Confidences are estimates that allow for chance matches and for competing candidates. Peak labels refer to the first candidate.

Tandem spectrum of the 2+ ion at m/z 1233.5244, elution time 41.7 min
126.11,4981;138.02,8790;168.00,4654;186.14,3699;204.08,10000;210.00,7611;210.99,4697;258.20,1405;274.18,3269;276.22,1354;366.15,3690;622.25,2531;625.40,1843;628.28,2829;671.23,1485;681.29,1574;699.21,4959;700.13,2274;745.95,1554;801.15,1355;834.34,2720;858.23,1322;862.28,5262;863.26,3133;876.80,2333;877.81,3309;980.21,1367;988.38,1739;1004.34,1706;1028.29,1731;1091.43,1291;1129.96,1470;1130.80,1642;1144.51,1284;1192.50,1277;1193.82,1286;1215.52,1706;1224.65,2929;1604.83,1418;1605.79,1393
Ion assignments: {"y2+ +EK": 276.22, "y6+": 622.25, "y9+ +NML": 980.21, "y15+": 1604.83, "b5+": 628.28, "b6+ +A": 699.21, "b7+ +Y": 862.28, "b10+ +PGQ": 1144.51, "b14++": 801.15, "y2-H2O+": 258.20, "y10-NH3+": 1091.43, "y11-NH3+": 1192.50, "b6-H2O+": 681.29, "a6+": 671.23, "a7+": 834.34, "a9+ or y18++": 988.38, "p-H2O++": 1224.65, "b6+ isotope": 700.13, "b7+ isotope": 863.26, "y15+ isotope": 1605.79}
Likeliest peptide: EECEHAYPGQITQNMLCAGDEK
Chance of being right: 0.90
Close rivals: -
Mods: none | Formula: C101H156N28O38S3 | Calculated monoisotopic mass: 2465.0297 Da | Mass error: +1.8 ppm | Explained intensity: 38% | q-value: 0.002 | Protein: Kallikrein-6 (KLK6, Q92876) | Location: 166-187 | Observed mass: 2465.034 Da

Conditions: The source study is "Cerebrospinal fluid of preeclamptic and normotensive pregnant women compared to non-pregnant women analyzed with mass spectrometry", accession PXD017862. Origin (species): Homo sapiens. Digestion protease: trypsin. The measurements used Orbitrap Fusion Lumos as the mass spectrometer and HCD for fragmentation. Fragment m/z values are accurate only to about 0.5.